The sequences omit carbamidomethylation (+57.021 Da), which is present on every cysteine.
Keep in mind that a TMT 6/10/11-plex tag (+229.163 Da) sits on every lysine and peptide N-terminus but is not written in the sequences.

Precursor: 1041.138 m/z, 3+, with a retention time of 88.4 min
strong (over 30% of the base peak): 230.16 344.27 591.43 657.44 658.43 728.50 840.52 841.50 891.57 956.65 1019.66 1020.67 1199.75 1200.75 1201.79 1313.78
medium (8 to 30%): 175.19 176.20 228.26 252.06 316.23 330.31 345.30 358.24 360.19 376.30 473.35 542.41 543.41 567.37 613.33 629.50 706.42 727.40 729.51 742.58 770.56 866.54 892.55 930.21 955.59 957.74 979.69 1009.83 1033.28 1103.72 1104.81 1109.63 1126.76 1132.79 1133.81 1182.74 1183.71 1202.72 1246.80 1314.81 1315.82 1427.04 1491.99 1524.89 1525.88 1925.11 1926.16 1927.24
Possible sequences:
  NPTDAYQLNYDM(ox)HNPFDICAASYR, probability 98%
PTMs: oxidation on M12
Formula: C133[13C]4H198N35[15N]O44S2
Monoisotopic mass: 3120.3909 Da
Cleavages seen: 14 of 23
Protein match: Coatomer subunit alpha (COPA, P53621)
Location: 1151-1174
Measured neutral mass: 3120.392 Da
Marked peaks:
1199.75  y10
1200.75  y10 isotope
657.44  b4
728.50  b5
344.27  b1
840.52  y7
1019.66  b7
891.57  b6
658.43  b4 isotope
841.50  y7 isotope
1313.78  y11 or b20 2+
729.51  b5 isotope
892.55  b6 isotope
175.19  y1
1132.79  b8 or b17-H2O 2+
727.40  y6
316.23  a1
955.59  y8
629.50  a4
1182.74  y10-NH3
542.41  b3
1183.71  y10-NH3 isotope
1246.80  b9
1525.88  b11 isotope
1524.89  b11
567.37  y5

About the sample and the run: Sampled organism(s): Homo sapiens. The peptides come from proteins digested with trypsin. Setup: Orbitrap Fusion, HCD. MS2 resolution: low (0.5 m/z tolerance).